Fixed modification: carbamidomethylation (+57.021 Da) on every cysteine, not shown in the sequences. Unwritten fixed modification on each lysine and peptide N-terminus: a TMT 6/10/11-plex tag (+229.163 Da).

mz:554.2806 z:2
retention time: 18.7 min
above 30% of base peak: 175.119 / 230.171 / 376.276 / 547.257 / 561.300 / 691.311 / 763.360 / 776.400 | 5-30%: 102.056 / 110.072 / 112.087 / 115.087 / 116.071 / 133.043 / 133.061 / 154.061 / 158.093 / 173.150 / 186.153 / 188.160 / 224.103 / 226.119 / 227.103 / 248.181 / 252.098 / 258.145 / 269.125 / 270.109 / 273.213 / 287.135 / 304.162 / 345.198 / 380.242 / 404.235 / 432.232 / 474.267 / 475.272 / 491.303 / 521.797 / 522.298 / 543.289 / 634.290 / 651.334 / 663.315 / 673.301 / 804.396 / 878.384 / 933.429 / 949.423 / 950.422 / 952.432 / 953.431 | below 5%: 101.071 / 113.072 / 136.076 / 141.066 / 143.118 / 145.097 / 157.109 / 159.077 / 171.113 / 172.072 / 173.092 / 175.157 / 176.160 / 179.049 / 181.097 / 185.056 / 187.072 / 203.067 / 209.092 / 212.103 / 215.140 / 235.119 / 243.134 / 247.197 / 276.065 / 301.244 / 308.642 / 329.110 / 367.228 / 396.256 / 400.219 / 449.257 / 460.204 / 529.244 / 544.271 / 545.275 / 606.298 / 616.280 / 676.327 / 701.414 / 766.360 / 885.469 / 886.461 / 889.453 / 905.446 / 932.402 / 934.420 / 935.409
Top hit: DSDSGLER
P(correct): 99%
Precursor mass error: +5.4 ppm
Backbone bonds with an ion: 7 of 7
From protein: Myeloid leukemia factor 1 (Mlf1, Q9QWV4)
Order not shown by the fragments: none
Labelled peaks:
102.056 E immonium
112.087 R-NH3 immonium
143.118 int GL-CO
157.109 y1-H2O
158.093 y1-NH3
171.113 int GL
175.119 y1
185.056 int SD-H2O
203.067 int SD
215.140 int LE-CO
230.171 tag ion
243.134 int LE
258.145 int SGL
287.135 y2-NH3
304.162 y2
345.198 b1
400.219 y3-NH3
404.235 a2
432.232 b2
474.267 y4
529.244 b3-H2O
543.289 y5-H2O
544.271 y5-NH3
545.275 precursor-H2O^2+
547.257 b3
561.300 y5
606.298 a4
616.280 b4-H2O
634.290 b4
663.315 a5
673.301 b5-H2O
676.327 y6
691.311 b5
763.360 y7
776.400 a6
804.396 b6

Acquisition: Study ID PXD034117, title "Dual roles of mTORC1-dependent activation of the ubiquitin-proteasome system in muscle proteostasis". Biological source: Mus musculus. Sample conditions: material: skeletal muscle. The sample was digested using trypsin. The experiment used Q Exactive HF as its mass spectrometer.